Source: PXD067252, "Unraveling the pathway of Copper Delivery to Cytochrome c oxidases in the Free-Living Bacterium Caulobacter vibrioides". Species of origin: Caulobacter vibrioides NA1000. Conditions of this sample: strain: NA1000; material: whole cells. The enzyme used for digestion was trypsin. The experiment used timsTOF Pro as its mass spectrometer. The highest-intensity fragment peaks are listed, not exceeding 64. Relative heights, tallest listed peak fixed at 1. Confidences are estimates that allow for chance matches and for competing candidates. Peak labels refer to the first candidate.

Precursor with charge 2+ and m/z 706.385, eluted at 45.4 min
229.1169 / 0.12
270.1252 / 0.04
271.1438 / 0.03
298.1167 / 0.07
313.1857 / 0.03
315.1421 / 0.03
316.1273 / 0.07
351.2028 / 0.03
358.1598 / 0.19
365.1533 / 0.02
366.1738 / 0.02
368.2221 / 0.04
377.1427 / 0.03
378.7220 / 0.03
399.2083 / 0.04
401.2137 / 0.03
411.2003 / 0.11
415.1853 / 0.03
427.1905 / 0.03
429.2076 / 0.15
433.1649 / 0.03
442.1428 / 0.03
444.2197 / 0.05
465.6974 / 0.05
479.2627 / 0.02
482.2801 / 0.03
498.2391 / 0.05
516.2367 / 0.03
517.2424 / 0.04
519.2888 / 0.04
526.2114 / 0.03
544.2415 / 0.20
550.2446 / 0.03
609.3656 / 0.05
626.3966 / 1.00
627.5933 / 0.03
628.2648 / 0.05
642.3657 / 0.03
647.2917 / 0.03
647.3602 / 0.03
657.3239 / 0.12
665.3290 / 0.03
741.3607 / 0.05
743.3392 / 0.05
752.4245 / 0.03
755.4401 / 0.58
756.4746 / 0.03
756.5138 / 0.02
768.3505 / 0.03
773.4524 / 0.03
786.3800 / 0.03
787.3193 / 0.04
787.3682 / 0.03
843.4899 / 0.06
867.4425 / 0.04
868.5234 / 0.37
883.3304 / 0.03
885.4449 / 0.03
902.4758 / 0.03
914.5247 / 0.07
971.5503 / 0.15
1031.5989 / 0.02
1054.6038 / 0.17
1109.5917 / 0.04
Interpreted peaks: y6 626.40, y7 755.44, y8 868.52, y9 1054.60, b2 229.12, b3 358.16, b4 544.24, b5 657.32, b9 1109.59, y6-NH3 609.37, y9-NH3++ 519.29, b6-H2O 768.35, EW-H2O internal 298.12, EW internal 316.13
Likeliest peptide: LDEWLEPLLAGR
Match probability: 0.99
Mods: none; Chemical formula: C65H102N16O19; Monoisotopic mass: 1410.7507 Da; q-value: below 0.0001; Protein match: ATP-dependent helicase hrpB (CCNA_01243, A0A0H3C8Z1); Location: 674-685; Protein's organism: Caulobacter vibrioides; Precursor neutral mass: 1410.755 Da; Residues the ladder does not order: L1-D2, P7-L9, A10-R12